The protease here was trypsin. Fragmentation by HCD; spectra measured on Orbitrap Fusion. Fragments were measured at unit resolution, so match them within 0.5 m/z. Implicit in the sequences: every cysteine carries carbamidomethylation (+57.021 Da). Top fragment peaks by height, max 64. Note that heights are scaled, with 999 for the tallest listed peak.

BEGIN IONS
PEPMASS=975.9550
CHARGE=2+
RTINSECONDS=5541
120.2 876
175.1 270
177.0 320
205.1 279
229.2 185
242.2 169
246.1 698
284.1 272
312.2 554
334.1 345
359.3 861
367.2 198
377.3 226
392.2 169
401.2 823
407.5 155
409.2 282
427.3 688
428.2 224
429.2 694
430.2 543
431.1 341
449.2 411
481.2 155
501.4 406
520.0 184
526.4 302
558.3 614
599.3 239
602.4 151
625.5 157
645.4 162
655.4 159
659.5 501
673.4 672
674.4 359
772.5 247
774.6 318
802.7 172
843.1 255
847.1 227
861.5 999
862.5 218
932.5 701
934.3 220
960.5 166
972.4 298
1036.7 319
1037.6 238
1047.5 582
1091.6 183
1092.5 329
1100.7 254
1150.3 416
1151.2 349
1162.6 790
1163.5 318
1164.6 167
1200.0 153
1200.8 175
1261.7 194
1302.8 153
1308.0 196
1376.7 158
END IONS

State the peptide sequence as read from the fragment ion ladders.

With a charge of 2+, the precursor at m/z 975.9550 amounts to 1949.895 Da as a neutral molecule.

For the y series, read from the C-terminus and start from water plus a proton (19.018):
y1 175.1: +156.1 = R
y2 246.1: +71.0 = A
y3 359.3: +113.2 = L/I
y5 501.4: +142.1 = maybe A + A
y6 602.4: +101.0 = T
y7 659.5: +57.1 = G
y8 774.6: +115.1 = D
y9 861.5: +86.9 = S
y10 932.5: +71.0 = A
y11 1047.5: +115.0 = D
y12 1162.6: +115.1 = D
y13 1261.7: +99.1 = V
y14 1376.7: +115.0 = D
From the last y ion up to MH+: 574.2 = a stretch that the mass alone does not identify

The steps fix (574.2 Da)DVDDASDGT(142.1 Da)LAR, where a mass stands for residues that they leave open. Any L could be I.

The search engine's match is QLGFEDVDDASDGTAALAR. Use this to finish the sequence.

574.2 = QLGFE (calculated 574.275)
142.1 = AA (calculated 142.074)
Its calculated mass is 1949.897 Da, and the precursor gives 1949.895.

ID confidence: confident
Explained peaks: 120.2 (imm. F); 175.1 (y1); 229.2 (y2-17); 242.2 (b2); 246.1 (y2); 359.3 (y3); 429.2 (b4-17); 501.4 (y5); 558.3 (b5-17); 602.4 (y6); 659.5 (y7); 673.4 (b6-17); 674.4 (b6-17+i); 772.5 (b7-17); 774.6 (y8); 861.5 (y9); 862.5 (y9+i); 932.5 (y10); 1047.5 (y11); 1162.6 (y12); 1163.5 (y12+i); 1261.7 (y13); 1376.7 (y14)